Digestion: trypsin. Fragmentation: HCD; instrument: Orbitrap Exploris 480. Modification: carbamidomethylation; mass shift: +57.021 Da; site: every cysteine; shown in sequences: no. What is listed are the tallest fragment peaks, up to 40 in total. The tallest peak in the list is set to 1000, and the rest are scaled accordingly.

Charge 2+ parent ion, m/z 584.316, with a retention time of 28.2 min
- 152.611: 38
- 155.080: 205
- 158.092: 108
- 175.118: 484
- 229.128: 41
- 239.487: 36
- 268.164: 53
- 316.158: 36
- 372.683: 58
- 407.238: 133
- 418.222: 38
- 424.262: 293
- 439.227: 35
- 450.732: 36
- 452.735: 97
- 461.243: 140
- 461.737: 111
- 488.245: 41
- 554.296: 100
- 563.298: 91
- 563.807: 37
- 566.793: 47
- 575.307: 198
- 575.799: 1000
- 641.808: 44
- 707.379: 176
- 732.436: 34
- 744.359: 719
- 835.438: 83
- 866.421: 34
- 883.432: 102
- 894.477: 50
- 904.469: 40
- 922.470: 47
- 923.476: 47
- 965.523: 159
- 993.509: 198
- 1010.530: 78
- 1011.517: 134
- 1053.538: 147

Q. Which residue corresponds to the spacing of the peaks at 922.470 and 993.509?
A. Gap: 71.039 | Match: alanine (A) | Residue mass: 71.037

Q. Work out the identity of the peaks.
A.
175.118  y1 +R
461.243  y4 +QSA
744.359  y7 +PGE
372.683  y7++
450.732  y8++ +R
155.080  b2 +PG
268.164  b3 +I
424.262  b4 +R
707.379  b7 +PGE
835.438  b8 +Q
418.222  b8++
922.470  b9 +S
461.737  b9++
993.509  b10 +A
158.092  y1-NH3
229.128  y2-NH3
316.158  y3-NH3
883.432  y8-NH3
1053.538  y10-NH3
407.238  b4-NH3
452.735  b9-H2O++
894.477  a9
575.307  p-H2O++
575.799  p-NH3++
923.476  b9 M+1

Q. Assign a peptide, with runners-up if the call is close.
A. PGIRPGEQSAR
Reliability: 99%